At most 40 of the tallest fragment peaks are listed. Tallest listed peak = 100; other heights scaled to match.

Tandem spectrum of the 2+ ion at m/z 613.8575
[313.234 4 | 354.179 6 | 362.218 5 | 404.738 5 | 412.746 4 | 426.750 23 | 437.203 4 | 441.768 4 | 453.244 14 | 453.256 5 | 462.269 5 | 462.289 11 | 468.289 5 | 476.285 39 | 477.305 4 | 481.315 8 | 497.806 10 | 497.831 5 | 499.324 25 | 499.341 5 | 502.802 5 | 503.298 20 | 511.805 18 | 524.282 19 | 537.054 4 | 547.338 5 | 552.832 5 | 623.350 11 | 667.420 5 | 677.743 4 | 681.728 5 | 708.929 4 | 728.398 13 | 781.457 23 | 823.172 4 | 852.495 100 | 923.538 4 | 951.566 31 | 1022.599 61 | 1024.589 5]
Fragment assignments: 852.495 (b10) | 1022.599 (b12) | 476.285 (b11(2+)) | 951.566 (b11) | 499.324 (b5) | 426.750 (b10(2+)) | 781.457 (b9) | 511.805 (b12(2+)) | 453.244 (PAGGAV internal) | 728.398 (y9) | 481.315 (b5-18) | 354.179 (PAGGA internal) | 502.802 (b12-18(2+)) | 667.420 (b7)
Match: KLASVPAGGAVAVS
Confidence: high
Chemical formula: C54H95N15O17
Intensity explained: 70%
Backbone bonds with an ion: 6 of 13
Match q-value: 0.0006
Residues whose order the peaks leave open: K1-V5, P6-A7, V13-S14

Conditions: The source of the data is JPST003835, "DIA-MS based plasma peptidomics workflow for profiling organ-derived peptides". Species of origin: Mus musculus. Sample details: material: pancreas; extract: endogenous peptide extract. The workflow contained no protease digestion step. Run on timsTOF HT.